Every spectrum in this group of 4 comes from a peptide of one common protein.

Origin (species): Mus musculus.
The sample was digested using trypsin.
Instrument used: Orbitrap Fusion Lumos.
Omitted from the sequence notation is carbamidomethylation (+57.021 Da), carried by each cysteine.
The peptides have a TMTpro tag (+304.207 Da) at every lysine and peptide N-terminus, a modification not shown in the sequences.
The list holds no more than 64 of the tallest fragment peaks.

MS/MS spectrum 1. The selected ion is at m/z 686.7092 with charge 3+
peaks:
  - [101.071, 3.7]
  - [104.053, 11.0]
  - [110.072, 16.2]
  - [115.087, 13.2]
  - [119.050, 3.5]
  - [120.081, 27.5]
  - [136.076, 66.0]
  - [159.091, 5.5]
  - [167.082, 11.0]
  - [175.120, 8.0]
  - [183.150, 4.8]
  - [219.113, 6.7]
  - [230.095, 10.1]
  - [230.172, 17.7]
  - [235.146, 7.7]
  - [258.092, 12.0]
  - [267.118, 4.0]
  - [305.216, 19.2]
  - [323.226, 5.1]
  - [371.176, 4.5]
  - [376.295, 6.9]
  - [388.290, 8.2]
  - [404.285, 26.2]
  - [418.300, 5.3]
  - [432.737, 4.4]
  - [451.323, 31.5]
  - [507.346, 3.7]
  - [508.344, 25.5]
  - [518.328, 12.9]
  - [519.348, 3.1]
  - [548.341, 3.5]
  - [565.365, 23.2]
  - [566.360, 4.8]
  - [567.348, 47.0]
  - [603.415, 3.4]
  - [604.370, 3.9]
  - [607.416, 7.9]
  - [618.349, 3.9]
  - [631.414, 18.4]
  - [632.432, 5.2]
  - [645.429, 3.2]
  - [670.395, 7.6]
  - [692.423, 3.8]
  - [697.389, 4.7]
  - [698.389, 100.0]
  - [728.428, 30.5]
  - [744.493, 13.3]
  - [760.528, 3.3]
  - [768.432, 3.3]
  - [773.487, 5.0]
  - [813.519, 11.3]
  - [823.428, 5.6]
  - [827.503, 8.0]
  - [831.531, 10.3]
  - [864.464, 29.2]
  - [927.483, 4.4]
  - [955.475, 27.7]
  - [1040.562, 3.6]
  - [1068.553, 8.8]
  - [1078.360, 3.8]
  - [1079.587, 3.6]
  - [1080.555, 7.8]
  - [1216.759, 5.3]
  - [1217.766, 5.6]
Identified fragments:
  104.053 immonium M
  136.076 immonium Y
  230.095 int PC-CO
  258.092 int PC
  305.216 tag ion
  371.176 int PCL
  404.285 b1
  451.323 y1
  548.341 y2-NH3
  565.365 y2
  567.348 b2
  670.395 a3
  698.389 b3
  728.428 y3
  827.503 y4
  927.483 a5
  955.475 b5
  1040.562 a6
  1068.553 b6
Possible sequences:
1. VYMPCLYVYNK - almost certain

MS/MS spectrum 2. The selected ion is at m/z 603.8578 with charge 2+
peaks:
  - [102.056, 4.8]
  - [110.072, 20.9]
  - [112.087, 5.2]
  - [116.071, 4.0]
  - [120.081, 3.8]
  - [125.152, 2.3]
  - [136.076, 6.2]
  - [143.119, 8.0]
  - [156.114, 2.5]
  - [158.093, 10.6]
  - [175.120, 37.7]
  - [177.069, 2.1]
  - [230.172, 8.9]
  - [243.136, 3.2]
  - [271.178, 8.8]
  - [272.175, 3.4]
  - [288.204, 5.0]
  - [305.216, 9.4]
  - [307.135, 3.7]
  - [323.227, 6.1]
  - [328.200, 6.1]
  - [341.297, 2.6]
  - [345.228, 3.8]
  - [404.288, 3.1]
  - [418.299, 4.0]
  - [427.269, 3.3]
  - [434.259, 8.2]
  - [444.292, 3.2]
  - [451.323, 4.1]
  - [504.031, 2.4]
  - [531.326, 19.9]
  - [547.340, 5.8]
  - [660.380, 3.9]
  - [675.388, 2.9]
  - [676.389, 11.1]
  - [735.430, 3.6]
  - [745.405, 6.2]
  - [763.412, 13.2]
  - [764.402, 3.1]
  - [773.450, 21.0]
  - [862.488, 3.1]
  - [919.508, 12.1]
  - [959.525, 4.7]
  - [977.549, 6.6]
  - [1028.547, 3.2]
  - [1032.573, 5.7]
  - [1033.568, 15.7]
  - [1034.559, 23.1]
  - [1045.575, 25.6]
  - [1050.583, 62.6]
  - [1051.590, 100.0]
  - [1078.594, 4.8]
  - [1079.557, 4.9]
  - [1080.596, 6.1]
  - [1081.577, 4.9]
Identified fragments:
  102.056 immonium E
  112.087 immonium R-NH3
  158.093 y1-NH3
  175.120 y1
  271.178 y2-NH3
  288.204 y2
  305.216 tag ion
  328.200 y3-NH3
  345.228 y3
  427.269 y4-NH3
  434.259 b1
  444.292 y4
  531.326 y5
  547.340 b2
  660.380 y6
  676.389 b3
  745.405 b4-H2O
  763.412 b4
  773.450 y7
  862.488 b5
  919.508 b6
  1032.573 b7
Possible sequences:
1. ELESVGIR - almost certain

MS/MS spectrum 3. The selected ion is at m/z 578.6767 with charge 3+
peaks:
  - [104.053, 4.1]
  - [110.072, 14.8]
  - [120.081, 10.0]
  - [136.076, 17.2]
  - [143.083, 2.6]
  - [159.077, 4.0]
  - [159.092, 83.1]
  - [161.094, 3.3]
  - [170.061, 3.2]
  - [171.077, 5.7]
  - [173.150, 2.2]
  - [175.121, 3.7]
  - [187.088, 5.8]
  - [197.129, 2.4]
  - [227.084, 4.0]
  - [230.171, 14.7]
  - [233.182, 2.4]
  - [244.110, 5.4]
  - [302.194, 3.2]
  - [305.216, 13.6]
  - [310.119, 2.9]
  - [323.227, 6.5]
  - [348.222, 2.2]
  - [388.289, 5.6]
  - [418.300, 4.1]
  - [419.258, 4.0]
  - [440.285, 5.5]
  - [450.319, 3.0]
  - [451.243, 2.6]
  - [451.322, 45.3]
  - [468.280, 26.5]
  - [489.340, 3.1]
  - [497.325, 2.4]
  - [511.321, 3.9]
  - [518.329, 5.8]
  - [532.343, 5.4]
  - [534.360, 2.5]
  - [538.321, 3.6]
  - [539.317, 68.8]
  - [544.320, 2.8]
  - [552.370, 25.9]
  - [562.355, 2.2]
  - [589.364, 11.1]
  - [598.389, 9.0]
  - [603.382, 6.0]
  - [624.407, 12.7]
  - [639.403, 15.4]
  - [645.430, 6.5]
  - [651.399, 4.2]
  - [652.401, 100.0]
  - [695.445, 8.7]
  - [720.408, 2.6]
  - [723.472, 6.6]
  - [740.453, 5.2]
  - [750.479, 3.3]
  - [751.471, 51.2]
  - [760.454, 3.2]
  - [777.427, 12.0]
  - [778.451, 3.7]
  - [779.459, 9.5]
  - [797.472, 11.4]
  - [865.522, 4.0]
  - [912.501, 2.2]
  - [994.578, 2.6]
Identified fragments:
  136.076 immonium Y
  159.077 int GT
  159.092 immonium W
  244.110 int WG
  305.216 tag ion
  440.285 a1
  451.322 y1
  468.280 b1
  511.321 a2
  534.360 y2-H2O
  539.317 b2
  552.370 y2
  624.407 a3
  639.403 y3
  652.401 b3
  723.472 a4
  740.453 y4
  751.471 b4
  779.459 y5-H2O
  797.472 y5
  994.578 b6
Possible sequences:
1. YALVWGTSTK - almost certain

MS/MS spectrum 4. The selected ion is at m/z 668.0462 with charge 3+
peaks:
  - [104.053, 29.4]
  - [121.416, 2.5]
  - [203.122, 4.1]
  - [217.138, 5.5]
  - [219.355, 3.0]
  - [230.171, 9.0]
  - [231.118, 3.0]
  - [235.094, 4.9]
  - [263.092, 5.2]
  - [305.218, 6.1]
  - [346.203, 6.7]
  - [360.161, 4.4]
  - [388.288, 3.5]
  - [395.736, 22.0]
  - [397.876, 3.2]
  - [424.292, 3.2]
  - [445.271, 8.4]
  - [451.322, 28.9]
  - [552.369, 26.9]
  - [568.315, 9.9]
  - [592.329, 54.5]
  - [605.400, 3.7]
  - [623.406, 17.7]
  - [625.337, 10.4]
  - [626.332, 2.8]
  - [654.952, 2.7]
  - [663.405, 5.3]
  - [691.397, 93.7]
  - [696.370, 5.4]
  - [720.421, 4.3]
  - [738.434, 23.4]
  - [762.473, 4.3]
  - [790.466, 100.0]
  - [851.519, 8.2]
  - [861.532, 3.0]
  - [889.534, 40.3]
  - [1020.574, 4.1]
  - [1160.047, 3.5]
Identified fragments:
  104.053 immonium M
  203.122 int VM-CO
  231.118 int VM
  305.218 tag ion
  360.161 int MLD
  451.322 y1
  552.369 y2
  592.329 b3
  605.400 y3-H2O
  623.406 y3
  663.405 a4
  691.397 b4
  720.421 y4-H2O
  738.434 y4
  762.473 a5
  790.466 b5
  851.519 y5
  889.534 b6
  1020.574 b7
Possible sequences:
1. TADVVVMMLDATK - almost certain

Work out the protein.
Developmentally-regulated GTP-binding protein 2 (Drg2, Q9QXB9).

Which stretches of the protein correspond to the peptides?
TADVVVMMLDATK (139-151), ELESVGIR (162-169), VYMPCLYVYNK (237-247), YALVWGTSTK (332-341).

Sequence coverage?
Residue count: 42 covered of 364 total (12%).